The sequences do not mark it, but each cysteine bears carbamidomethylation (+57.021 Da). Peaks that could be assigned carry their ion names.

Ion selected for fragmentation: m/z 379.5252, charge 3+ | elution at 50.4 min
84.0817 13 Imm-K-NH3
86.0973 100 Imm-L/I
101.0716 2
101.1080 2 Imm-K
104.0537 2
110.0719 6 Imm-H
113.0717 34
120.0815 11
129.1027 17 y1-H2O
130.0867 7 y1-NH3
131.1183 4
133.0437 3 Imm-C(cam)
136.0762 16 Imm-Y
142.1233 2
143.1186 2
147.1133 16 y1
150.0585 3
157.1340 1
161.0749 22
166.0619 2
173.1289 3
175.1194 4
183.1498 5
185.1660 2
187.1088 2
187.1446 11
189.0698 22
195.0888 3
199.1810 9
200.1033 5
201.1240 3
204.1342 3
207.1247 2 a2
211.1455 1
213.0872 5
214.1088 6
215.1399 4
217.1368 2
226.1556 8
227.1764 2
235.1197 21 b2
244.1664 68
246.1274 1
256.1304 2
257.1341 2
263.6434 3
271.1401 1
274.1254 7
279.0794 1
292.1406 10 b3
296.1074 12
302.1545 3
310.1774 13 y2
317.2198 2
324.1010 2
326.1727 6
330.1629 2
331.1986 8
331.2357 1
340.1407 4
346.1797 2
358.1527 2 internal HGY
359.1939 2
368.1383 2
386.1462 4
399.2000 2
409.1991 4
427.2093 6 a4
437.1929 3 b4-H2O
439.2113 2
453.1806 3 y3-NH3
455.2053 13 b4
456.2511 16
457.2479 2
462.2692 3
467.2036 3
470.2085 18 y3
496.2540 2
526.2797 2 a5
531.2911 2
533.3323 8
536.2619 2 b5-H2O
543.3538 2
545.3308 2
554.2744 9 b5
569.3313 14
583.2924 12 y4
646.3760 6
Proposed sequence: PHGYVLCYK [very high]
Modified residues: only the fixed ones; Mass error: +4.7 ppm; Share of listed intensity explained: 43%; Cleavages seen: 7 of 8; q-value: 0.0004; Order taken from the database: P1-H2

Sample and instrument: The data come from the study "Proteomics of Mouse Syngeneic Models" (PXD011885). The sample is from Mus musculus. Ten commonly used mouse syngeneic tumor models were characterised by proteomics, alongside genomics and transcriptomics, to compare them with human tumors for immuno-oncology model selection. Cells grown in vitro and tumors grown in immunocompetent strain-matched mice were split into membrane-enriched and soluble fractions. These runs are membrane fractions, one per model. Lysis in 100 mM sodium carbonate; 20,000 g pellet as membrane fraction solubilised in RIPA; FASP digestion with trypsin/LysC; nano-LC C18 EASY-Spray column on Q Exactive, label-free (LFQ). Experimental condition: strain: EL4; tumor type: T cell lymphoma; extract: membrane-enriched fraction. The protease here was trypsin. Measured on Q Exactive (HCD).